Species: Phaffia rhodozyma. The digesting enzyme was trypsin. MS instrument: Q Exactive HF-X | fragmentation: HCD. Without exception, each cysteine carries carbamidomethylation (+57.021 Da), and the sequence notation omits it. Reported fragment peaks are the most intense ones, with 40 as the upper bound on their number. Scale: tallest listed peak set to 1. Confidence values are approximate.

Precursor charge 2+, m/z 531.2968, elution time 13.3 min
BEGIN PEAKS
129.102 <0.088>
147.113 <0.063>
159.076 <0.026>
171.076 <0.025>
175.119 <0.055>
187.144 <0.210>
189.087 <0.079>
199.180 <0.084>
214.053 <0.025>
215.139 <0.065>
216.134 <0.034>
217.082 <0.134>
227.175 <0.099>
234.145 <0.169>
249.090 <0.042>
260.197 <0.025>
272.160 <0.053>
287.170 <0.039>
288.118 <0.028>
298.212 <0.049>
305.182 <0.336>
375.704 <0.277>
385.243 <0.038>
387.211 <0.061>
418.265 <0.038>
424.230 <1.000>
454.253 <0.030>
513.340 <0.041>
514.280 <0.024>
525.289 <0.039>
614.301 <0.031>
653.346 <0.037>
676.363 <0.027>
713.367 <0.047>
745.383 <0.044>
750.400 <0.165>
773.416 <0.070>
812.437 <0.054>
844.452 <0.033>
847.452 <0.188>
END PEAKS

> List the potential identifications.
TLPPQAHAAR
Confidence: high, 99%
Other candidates: none

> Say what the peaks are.
175.119 = y1, 187.144 = a2, 215.139 = b2, 375.704 = y7++, 424.230 = y8++, 454.253 = y4, 525.289 = y5, 653.346 = y6, 750.400 = y7, 847.452 = y8

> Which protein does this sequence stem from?
Transcriptional coactivator p100 (A0A0F7SXJ9), residues 773 to 782.

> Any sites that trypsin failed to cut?
Zero missed sites.

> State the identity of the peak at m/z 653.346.
The peak at m/z 653.346 comes from y6, that is, the last 6 residues (QAHAAR), charge 1+.

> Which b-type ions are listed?
b2.